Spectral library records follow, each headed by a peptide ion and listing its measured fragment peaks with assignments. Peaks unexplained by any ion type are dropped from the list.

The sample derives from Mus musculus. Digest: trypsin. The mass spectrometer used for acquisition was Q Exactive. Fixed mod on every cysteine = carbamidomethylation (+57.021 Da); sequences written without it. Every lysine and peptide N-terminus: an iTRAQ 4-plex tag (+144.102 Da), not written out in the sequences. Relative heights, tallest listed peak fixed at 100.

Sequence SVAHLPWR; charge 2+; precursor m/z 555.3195
110.071 24 Imm-H
112.087 6 Imm-R-NH3
145.108 60 intact tag
157.108 5 y(1)-H2O
158.092 22 y(1)-NH3
159.092 7 Imm-W
175.119 100 y(1)
204.146 5 a(1)
232.141 16 b(1)
303.215 4 a(2)
308.171 5 internal VAH
322.186 10 internal AHL
331.209 11 b(2)
344.172 6 y(2)-NH3
402.246 22 b(3)
441.224 17 y(3)-NH3
458.250 25 y(3)
511.309 12 a(4)
539.305 17 b(4)
571.334 13 y(4)
652.390 4 b(5)
708.395 21 y(5)
779.431 19 y(6)
878.499 14 y(7)
Match confidence: 0.99

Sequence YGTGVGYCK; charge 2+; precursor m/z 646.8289
133.043 6 Imm-C(cam)
136.076 13 Imm-Y
145.108 70 intact tag
280.177 10 a(1)
291.215 100 y(1)
308.172 19 b(1)
365.194 5 b(2)
434.219 8 y(2)-NH3
438.246 10 a(3)
448.231 16 b(3)-H2O
451.245 94 y(2)
466.241 9 b(3)
505.253 11 b(4)-H2O
523.263 38 b(4)
594.336 21 a(5)
614.308 29 y(3)
622.331 18 b(5)
637.827 8 parent-H2O^2+
671.330 91 y(4)
679.353 18 b(6)
770.399 19 y(5)
814.424 9 a(7)
827.420 39 y(6)
842.416 7 b(7)
910.459 3 y(7)-H2O
911.440 4 y(7)-NH3
928.466 20 y(7)
967.479 5 y(8)-H2O
985.489 42 y(8)
Match confidence: 0.99

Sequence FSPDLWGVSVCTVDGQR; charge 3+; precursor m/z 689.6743
120.081 72 Imm-F
129.102 7 internal GV-CO
133.043 9 Imm-C(cam)
145.109 17 intact tag
157.097 9 internal GV
158.092 5 y(1)-NH3
159.092 63 Imm-W
159.113 17 internal VS-CO
175.119 25 y(1)
185.092 9 internal SP
187.108 7 internal VS
213.087 5 internal PD
226.119 11 internal GVS-H2O
244.075 4 internal CT-H2O
244.108 5 internal WG
244.129 5 internal GVS
262.086 6 internal CT
282.108 7 internal SPD-H2O
292.178 10 b(1)
300.119 16 internal SPD
343.173 6 y(3)-NH3
360.199 92 y(3)
379.210 19 b(2)
458.200 5 y(4)-NH3
475.226 20 y(4)
569.272 5 internal PDLWG
574.294 18 y(5)
591.290 100 b(4)
675.342 32 y(6)
676.381 7 a(5)
704.374 73 b(5)
817.360 4 y(7)-H2O
818.346 8 y(7)-NH3
835.373 63 y(7)
862.458 9 a(6)
890.455 13 b(6)
934.442 19 y(8)
947.476 54 b(7)
1021.474 37 y(9)
1115.565 9 b(9)-H2O
1177.564 8 y(11)
Match confidence: 0.99